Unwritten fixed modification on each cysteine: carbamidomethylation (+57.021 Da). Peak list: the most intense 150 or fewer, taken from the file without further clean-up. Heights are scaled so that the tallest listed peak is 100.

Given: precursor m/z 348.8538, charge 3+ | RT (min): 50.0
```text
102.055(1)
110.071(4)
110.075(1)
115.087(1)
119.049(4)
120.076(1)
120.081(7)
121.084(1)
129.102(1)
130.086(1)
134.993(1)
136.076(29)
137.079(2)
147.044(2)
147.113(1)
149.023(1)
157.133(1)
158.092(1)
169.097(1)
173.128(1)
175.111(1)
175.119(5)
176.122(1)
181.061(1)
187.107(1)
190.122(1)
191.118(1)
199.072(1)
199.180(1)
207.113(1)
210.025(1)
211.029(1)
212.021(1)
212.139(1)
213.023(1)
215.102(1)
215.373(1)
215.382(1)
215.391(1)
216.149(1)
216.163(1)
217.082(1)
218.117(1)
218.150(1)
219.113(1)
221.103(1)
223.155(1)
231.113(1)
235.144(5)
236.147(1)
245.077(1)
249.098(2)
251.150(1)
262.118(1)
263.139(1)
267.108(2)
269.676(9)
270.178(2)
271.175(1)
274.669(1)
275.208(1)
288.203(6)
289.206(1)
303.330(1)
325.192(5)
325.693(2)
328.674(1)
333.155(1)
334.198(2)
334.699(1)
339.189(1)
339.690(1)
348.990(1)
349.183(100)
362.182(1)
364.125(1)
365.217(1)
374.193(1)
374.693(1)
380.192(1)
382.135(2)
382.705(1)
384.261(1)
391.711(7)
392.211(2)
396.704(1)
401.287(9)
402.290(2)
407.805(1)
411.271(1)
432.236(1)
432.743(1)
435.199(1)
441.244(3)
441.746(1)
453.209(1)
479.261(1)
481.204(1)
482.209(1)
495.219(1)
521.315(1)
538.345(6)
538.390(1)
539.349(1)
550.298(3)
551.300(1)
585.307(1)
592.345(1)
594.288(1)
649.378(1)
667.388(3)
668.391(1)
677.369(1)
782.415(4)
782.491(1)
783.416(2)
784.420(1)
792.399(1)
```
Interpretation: YVDEHIIR, almost certain, 99%
Modified residues: none
Elemental formula: C47H73N13O14
Calculated monoisotopic mass: 1043.5400 Da
Mass error: -0.4 ppm
Source protein: Large ribosomal subunit protein uL6 (rplF, B9L6L8)
Peaks accounted for:
immonium E 102.055
immonium H 110.071
immonium Y 136.076
immonium Y isotope 137.079
y1-NH3 158.092
y1 175.119
y1 isotope 176.122
int VD-CO 187.107
int VD 215.102
int DE-CO 217.082
int HI-CO 223.155
a2 235.144
a2 isotope 236.147
int DE 245.077
int EH-H2O 249.098
int HI 251.150
b2 263.139
int EH 267.108
y4 2+ 269.676
y4 2+ isotope 270.178
y2-NH3 271.175
y2 288.203
y2 isotope 289.206
y5-H2O 2+ 325.192
y5-H2O 2+ isotope 325.693
y5 2+ 334.198
y5 2+ isotope 334.699
int EHI-H2O 362.182
int DEH-H2O 364.125
int EHI 380.192
int DEH 382.135
y6-H2O 2+ 382.705
y3-NH3 384.261
y6 2+ 391.711
y6 2+ isotope 392.211
y3 401.287
y3 isotope 402.290
y7-H2O 2+ 432.236
y7 2+ 441.244
y7 2+ isotope 441.746
int VDEH 481.204
int VDEH isotope 482.209
int DEHI 495.219
y4-NH3 521.315
y4 538.345
y4 isotope 539.349
y5-H2O 649.378
y5 667.388
y5 isotope 668.391
y6 782.415
y6 isotope 783.416
y6 2nd isotope 784.420

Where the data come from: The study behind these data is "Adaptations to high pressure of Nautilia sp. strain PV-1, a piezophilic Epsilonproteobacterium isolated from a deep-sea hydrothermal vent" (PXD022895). Organism: Nautilia sp. PV-1. Cells lysed in Laemmli buffer with sonication and urea, SDS-PAGE gel bands trypsin-digested, peptides desalted on a precolumn and separated on a 75 µm nano column; label-free spectral counting on Q Exactive HF with nanoelectrospray. Recorded for this sample: strain: PV-1; material: cells; genome: NZ_CP026530. Enzyme used for proteolysis: trypsin. Source instrument: Q Exactive HF.